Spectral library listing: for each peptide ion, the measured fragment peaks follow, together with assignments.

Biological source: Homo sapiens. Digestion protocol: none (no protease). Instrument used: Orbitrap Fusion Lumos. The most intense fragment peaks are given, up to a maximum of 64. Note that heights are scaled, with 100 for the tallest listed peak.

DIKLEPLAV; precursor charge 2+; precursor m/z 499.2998
118.086 8 (y1); 129.102 3; 132.101 1
143.118 1; 170.059 1; 183.148 1
189.123 13 (y2); 201.123 5 (a2); 211.143 2
229.117 1 (b2); 239.163 2; 245.185 2
282.180 2 (internal PLA); 370.690 2; 375.182 2
384.688 1; 391.244 2; 397.212 1
399.260 3 (y4); 431.723 3; 439.156 1
450.272 1; 452.287 1 (b4-H2O); 468.279 1 (internal KLEP)
470.295 3 (b4); 524.307 1; 567.348 2
571.346 1 (a5); 581.365 7; 583.244 1
599.339 15 (b5); 638.382 1; 652.401 5
654.286 2; 655.277 1; 667.401 2
670.373 1; 678.384 1 (b6-H2O); 696.391 19 (b6)
712.399 2; 739.373 7; 767.367 4
769.480 4 (y7); 781.481 2 (a7); 809.475 24 (b7)
852.455 4; 863.424 16; 880.450 29
880.511 14 (b8); 898.461 100; 996.546 10
ID confidence: secure

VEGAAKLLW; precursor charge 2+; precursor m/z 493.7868
102.055 2 (imm(E)); 120.081 2; 129.102 9
132.102 6; 136.075 2; 155.081 3
159.091 1 (imm(W)); 178.143 2; 183.112 3
188.070 15; 200.139 4; 201.123 57 (a2)
205.097 13 (y1); 212.103 1; 229.118 34 (b2)
244.092 2; 245.185 3; 251.121 2
268.165 5; 286.139 5 (b3); 294.665 5
318.180 3 (y2); 328.197 5 (internal GAAK); 329.180 2 (a4)
351.091 3; 355.269 2 (internal KLL); 357.176 2 (b4)
363.189 2; 399.259 10; 423.270 5
426.305 3 (internal AKLL); 441.281 24; 474.279 6
526.369 5; 534.299 2; 552.312 5
554.365 39; 559.360 5 (y4); 560.328 1
570.321 5; 588.270 2; 588.324 56
630.306 3; 630.396 10 (y5); 637.401 1
651.381 2 (b7-H2O); 665.396 9; 669.390 9 (b7)
674.290 1; 683.409 8; 685.374 11
701.434 3 (y6); 714.405 5; 740.443 2
742.398 100; 742.477 2; 758.454 65 (y7)
782.475 11 (b8); 827.487 8; 855.481 20
869.487 6 (y8-H2O); 887.496 21 (y8); 980.310 1
981.982 2
ID confidence: secure

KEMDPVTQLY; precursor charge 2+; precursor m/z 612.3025
101.071 3 (imm(Q)); 129.102 5; 136.075 15 (imm(Y))
165.054 10; 182.081 37 (y1); 195.076 3
212.102 4 (internal TQ-H2O); 213.087 2 (internal DP); 230.113 12 (internal TQ)
231.097 5; 239.094 4; 239.153 6
241.081 4; 249.159 2; 259.092 10
295.164 18 (y2); 299.060 3; 312.118 2
326.171 4; 343.197 5 (internal TQL); 354.164 6
355.068 20; 389.184 3 (b3); 400.701 3
401.193 7 (b7²⁺); 405.212 3 (y3-H2O); 417.033 3
426.233 5 (internal PVTQ); 445.119 3; 465.223 4 (b8²⁺)
504.210 19 (b4); 524.272 3 (y4); 538.262 6
572.278 3; 601.263 11 (b5); 602.763 3
650.363 3; 651.352 8; 672.340 3 (a6)
700.332 44 (b6); 713.125 28; 779.405 5
780.408 15; 783.369 28 (b7-H2O); 783.776 3
784.361 3; 785.384 3; 801.380 16 (b7)
808.263 2; 834.420 3; 850.442 7
851.443 25; 862.136 2; 871.456 3
911.427 18 (b8-H2O); 912.412 11 (b8-NH3); 929.438 100 (b8)
963.522 4; 964.524 11; 1014.527 4 (a9)
1025.501 5 (b9-NH3); 1042.524 53 (b9); 1091.391 2
1186.507 6
ID confidence: secure